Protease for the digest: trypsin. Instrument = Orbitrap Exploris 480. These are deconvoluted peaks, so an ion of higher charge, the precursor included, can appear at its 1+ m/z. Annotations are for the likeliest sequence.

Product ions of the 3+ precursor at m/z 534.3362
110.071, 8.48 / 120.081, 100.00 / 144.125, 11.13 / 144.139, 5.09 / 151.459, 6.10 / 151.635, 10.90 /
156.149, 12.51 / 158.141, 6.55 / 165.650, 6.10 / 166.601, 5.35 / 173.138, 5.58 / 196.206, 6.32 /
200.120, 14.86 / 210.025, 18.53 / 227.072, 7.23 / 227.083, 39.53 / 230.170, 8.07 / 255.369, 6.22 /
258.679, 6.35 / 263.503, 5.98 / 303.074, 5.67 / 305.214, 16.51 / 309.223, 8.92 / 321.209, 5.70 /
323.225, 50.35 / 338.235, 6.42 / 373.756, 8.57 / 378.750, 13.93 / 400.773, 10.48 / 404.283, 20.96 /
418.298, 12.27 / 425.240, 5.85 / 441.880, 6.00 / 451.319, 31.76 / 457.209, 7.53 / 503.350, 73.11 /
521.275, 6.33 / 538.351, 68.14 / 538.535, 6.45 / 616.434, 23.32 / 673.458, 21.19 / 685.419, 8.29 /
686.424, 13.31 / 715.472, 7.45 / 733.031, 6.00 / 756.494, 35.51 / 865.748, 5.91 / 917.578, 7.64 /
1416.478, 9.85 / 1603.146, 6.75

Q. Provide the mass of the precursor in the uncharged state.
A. Mass (neutral) 1599.987 Da, computed as (m/z − 1.00728) × 3.

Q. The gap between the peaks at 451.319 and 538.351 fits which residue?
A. The gap is 87.032, which matches serine (S), residue mass 87.032.

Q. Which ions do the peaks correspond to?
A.
  120.081 imm F
  305.214 intact tag
  404.283 b1
  451.319 y1
  503.350 b2
  538.351 y2
  616.434 b3
  673.458 b4
  685.419 y3
  756.494 b5-H2O

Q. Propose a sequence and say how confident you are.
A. (+304.21)-VVLGTAAFSK(+304.21)
Confidence in the match: confident, 99%

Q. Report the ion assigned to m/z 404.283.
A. m/z 404.283 is due to b1, that is, the first residue (V), charge 1+.